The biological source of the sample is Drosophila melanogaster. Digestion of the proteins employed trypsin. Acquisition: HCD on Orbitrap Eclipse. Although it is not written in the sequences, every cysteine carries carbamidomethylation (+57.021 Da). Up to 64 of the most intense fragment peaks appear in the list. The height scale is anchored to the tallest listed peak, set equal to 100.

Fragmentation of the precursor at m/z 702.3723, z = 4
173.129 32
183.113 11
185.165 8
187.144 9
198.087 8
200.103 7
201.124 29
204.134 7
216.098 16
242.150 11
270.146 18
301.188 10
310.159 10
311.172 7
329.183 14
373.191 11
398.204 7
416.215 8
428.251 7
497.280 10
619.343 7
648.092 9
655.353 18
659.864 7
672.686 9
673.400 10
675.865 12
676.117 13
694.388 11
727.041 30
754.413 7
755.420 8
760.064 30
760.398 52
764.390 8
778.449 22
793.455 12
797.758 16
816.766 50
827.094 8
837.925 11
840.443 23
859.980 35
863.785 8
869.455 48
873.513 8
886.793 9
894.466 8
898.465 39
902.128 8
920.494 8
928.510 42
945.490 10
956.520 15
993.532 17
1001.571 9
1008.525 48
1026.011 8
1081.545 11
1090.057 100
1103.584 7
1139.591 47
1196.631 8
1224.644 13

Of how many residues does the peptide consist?
24 residues.

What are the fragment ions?
1090.06 y(17)++, 760.40 y(18)+++ iso1, 816.77 y(20)+++, 1008.53 y(16)++, 869.46 y(22)+++, 1139.59 y(18)++, 928.51 y(15)++, 898.47 y(23)+++, 859.98 y(14)++, 173.13 a(2), 727.04 y(17)+++, 760.06 y(18)+++, 201.12 b(2), 840.44 y(21)+++, 778.45 y(13)++, 270.15 b(3)-H2O, 216.10 int QS, 797.76 y(19)+++, 329.18 int IQS, 1224.64 y(20)++, 242.15 int IQ, 1081.55 y(17)-NH3++, 183.11 b(2)-H2O, 673.40 y(5), 1001.57 y(8), 672.69 y(16)+++, 416.22 b(5), 198.09 int QS-H2O, 873.51 y(7), 619.34 y(15)+++, 398.20 b(5)-H2O, 428.25 int VIQS, 311.17 int IQS-H2O

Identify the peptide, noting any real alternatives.
LSSAGLVYCHYGERVIQSILQREK (very strong)